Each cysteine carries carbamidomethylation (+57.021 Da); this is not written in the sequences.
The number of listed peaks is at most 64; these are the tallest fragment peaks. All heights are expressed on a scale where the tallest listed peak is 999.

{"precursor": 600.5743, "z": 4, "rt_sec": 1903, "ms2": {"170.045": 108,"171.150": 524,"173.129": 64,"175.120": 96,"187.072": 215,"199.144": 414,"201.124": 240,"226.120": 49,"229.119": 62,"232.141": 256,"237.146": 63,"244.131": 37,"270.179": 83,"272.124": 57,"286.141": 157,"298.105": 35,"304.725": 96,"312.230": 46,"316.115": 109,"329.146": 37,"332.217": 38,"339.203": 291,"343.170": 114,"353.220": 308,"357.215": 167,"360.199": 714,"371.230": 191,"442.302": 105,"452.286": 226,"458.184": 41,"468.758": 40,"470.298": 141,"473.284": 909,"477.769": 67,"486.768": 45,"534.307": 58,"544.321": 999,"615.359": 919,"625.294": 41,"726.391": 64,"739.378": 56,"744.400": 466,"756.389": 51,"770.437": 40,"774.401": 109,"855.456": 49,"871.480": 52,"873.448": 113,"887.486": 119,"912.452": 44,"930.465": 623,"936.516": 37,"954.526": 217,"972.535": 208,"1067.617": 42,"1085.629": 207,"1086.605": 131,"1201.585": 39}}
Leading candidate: VVINKDTTTIIDGVGEEAAIQGR
Match confidence: 99%
Formula: C102H175N29O37 | Theoretical neutral mass: 2398.2704 Da | Share of listed intensity explained: 77% | Bonds covered: 16 of 22 | Measured neutral mass: 2398.268 Da | Stretches of unproven order: N4-T7, D12-V14
Ions assigned: a_2 (171.150), y_1 (175.120), internal GE (187.072), b_2 (199.144), internal ID-CO (201.124), internal ID (229.119), y_2 (232.141), y_4 2+ (237.146), internal KD (244.131), internal DGV (272.124), internal IDG (286.141), internal GEE-H2O (298.105), b_3 (312.230), internal GEE (316.115), internal DGVG (329.146), y_3-NH3 (343.170), y_3 (360.199), y_4 (473.284), b_9-H2O 2+ (477.769), b_9 2+ (486.768), b_10-H2O 2+ (534.307), y_5 (544.321), y_6 (615.359), y_7-H2O (726.391), y_7 (744.400), y_15-NH3 2+ (756.389), b_7 (770.437), b_8 (871.480), y_8 (873.448), y_9-H2O (912.452), y_9 (930.465), b_9-H2O (954.526), b_9 (972.535), b_10-H2O (1067.617), b_10 (1085.629), y_12 (1201.585)

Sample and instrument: Proteins were cut into peptides with trypsin. Precursors were fragmented using HCD; instrument: Q Exactive.